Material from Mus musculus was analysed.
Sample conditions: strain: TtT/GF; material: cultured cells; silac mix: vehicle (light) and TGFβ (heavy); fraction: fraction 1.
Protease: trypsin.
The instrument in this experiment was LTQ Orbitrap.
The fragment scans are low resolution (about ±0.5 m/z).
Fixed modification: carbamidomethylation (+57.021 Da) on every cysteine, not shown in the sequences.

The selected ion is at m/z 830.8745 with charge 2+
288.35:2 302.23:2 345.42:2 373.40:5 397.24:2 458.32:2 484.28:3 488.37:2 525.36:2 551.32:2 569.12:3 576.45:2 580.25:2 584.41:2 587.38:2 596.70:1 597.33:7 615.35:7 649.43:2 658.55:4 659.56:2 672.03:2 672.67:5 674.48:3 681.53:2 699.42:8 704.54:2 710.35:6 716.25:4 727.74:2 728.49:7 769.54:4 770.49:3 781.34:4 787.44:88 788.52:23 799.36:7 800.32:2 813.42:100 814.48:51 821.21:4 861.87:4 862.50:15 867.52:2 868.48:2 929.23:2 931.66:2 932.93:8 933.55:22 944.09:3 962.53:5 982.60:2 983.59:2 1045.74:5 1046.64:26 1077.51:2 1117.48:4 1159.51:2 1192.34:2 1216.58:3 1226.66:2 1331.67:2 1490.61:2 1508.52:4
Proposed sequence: EAEDGIIAYDDCGVK[Label:13C(6)], probability 0.99
PTMs: a heavy SILAC label on K15 | Monoisotopic mass: 1659.7393 Da | Precursor error: -2.9 ppm | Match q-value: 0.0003 | Organism: Mus musculus
What each peak is: 584.41 (y5), 699.42 (y6), 862.50 (y7), 933.55 (y8), 1046.64 (y9), 1216.58 (y11), 615.35 (b6), 728.49 (b7), 799.36 (b8), 962.53 (b9), 1077.51 (b10), 1508.52 (b14), 484.28 (b5-H2O), 597.33 (b6-H2O), 710.35 (b7-H2O), 781.34 (b8-H2O), 302.23 (a3), 800.32 (b8 isotope)